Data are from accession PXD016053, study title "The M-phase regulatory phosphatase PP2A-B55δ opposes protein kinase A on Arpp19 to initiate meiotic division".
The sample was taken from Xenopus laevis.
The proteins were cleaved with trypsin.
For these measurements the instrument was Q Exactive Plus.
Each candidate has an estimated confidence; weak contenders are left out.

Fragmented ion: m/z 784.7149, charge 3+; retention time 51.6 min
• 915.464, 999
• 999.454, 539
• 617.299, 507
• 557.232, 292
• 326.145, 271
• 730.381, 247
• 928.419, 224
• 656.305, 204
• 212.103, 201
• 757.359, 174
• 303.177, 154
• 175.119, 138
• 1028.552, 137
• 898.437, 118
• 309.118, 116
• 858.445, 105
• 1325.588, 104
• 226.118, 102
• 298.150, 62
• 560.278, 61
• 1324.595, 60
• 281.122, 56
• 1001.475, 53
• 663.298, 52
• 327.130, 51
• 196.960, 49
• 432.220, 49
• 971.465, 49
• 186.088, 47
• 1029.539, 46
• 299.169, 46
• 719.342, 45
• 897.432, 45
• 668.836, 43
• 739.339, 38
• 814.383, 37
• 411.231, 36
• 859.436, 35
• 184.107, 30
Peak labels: 175.119 (y1), 303.177 (y2), 432.220 (y3), 560.278 (y4), 617.299 (y5), 730.381 (y6), 858.445 (y7), 915.464 (y8), 1028.552 (y9), 557.232 (b4), 656.305 (b5), 757.359 (b6), 814.383 (b7), 928.419 (b9), 999.454 (b10), 1324.595 (b13), 719.342 (b14++), 898.437 (y8-NH3), 668.836 (y12-NH3++), 739.339 (b6-H2O), 971.465 (a10), 184.107 (internal-PN-CO), 186.088 (internal-GQ), 212.103 (internal-PN), 226.118 (internal-GAP), 326.145 (internal-PNN)
Plausible peptides:
1. (+42.01)-VDYHVTGGGAPNNIGQLGQEQR - very high
PTMs: acetylation on the N-terminus
Monoisotopic mass: 2351.1254 Da
Backbone bonds with an ion: 15 of 21
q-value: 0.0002
Order not shown by the fragments: V1-H4, P11-N13